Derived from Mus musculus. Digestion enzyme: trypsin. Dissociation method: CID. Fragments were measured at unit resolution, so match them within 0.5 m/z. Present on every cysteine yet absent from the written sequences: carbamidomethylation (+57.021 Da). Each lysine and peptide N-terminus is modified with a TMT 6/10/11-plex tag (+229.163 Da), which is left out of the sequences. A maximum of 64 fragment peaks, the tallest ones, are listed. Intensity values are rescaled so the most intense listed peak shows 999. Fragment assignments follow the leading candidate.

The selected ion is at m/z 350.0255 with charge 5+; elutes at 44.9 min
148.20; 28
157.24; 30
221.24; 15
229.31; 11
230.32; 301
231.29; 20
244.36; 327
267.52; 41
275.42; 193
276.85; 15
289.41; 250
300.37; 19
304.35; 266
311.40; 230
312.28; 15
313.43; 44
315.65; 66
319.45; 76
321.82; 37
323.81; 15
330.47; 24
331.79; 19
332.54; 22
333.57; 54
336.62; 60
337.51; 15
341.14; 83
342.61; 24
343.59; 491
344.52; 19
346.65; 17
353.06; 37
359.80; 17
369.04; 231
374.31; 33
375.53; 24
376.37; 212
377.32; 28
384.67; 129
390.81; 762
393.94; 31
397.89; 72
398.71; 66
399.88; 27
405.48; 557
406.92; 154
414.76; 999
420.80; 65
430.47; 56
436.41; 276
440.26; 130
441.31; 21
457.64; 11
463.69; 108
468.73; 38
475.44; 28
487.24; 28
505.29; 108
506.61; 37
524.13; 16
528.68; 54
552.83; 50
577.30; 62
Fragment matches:
376.37 → y(1)
505.29 → y(2)
390.81 → y(6)+++
436.41 → y(7)+++
440.26 → b(2)
577.30 → b(3)
289.41 → b(3)++
374.31 → b(5)++
552.83 → b(6)++
369.04 → b(6)+++
414.76 → b(7)+++
487.24 → y(2)-H2O
377.32 → y(1) isotope
441.31 → b(2) isotope
Assignment: LPHLGKHEK
Assignment confidence: confident, 99%
Modifications: only the fixed ones | Share of listed intensity explained: 44% | Source protein: Creatine kinase B-type (Ckb, Q04447) | Protein positions: 299-307 | Organism: Mus musculus | Observed mass: 1745.091 Da